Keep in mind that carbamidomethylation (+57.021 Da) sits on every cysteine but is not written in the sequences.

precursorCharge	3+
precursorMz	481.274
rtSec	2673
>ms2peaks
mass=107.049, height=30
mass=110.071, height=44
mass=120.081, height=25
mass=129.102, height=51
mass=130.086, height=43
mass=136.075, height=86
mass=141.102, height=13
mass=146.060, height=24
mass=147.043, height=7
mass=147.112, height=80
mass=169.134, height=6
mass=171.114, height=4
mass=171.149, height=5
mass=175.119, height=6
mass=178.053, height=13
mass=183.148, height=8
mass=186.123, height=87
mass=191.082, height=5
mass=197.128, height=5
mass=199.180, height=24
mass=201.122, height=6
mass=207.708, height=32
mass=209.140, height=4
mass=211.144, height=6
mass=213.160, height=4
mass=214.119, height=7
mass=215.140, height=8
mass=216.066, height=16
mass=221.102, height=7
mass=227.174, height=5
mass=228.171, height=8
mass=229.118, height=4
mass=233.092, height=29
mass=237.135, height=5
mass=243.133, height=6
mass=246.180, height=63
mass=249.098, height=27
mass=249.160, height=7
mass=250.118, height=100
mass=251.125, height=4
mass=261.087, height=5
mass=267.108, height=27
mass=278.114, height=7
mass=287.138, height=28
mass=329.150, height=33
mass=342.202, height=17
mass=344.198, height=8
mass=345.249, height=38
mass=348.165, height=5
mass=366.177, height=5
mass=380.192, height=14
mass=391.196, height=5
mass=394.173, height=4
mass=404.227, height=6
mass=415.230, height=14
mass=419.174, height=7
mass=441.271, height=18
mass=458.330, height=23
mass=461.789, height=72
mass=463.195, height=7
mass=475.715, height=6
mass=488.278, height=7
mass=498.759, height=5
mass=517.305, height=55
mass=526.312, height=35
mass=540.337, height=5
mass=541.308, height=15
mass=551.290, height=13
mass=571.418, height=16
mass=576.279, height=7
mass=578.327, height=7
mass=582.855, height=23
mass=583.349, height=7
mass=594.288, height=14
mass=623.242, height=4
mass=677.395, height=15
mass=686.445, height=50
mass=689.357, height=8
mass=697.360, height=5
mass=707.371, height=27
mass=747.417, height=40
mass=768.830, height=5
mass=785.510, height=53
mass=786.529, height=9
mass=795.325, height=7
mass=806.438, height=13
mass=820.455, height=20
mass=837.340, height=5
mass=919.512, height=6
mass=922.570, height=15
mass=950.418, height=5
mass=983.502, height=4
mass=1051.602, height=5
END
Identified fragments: imm(H) at 110.071 | y1-H2O at 129.102 | y1-NH3 at 130.086 | imm(Y) at 136.075 | y1 at 147.112 | int(LL-CO) at 199.180 | int(DL-CO) at 201.122 | int(HV-CO) at 209.140 | int(LV) at 213.160 | int(IE-CO) at 215.140 | int(LL) at 227.174 | y2-H2O at 228.171 | int(DL) at 229.118 | int(HV) at 237.135 | int(IE) at 243.133 | y2 at 246.180 | int(EH-H2O) at 249.098 | a2 at 250.118 | b2-NH3 at 261.087 | int(EH) at 267.108 | b2 at 278.114 | b5^2 at 329.150 | int(DLL) at 342.202 | y3 at 345.249 | int(EHV-H2O) at 348.165 | int(EHV) at 366.177 | int(IEH) at 380.192 | b3 at 391.196 | int(VDLL) at 441.271 | y4 at 458.330 | y8^2 at 461.789 | y9-H2O^2 at 517.305 | y9^2 at 526.312 | y5 at 571.418 | y10^2 at 582.855 | y6 at 686.445 | y7 at 785.510 | y8 at 922.570 | y9 at 1051.602
Matches:
  NYIEHVDLLVVK	very strong, 99%
Modifications: none | Explained intensity: 62% | Bonds covered: 10 of 11 | Protein: Large ribosomal subunit protein bL25 (rplY, A0A9R0P659) | Position in protein: 85-96 | Organism: Amycolatopsis mediterranei | Observed mass: 1440.800 Da

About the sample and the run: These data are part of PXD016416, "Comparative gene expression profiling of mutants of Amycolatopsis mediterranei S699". The sample was obtained from Amycolatopsis mediterranei S699. Sample conditions: material: cells. enzyme=trypsin. The measurements were made on Q Exactive.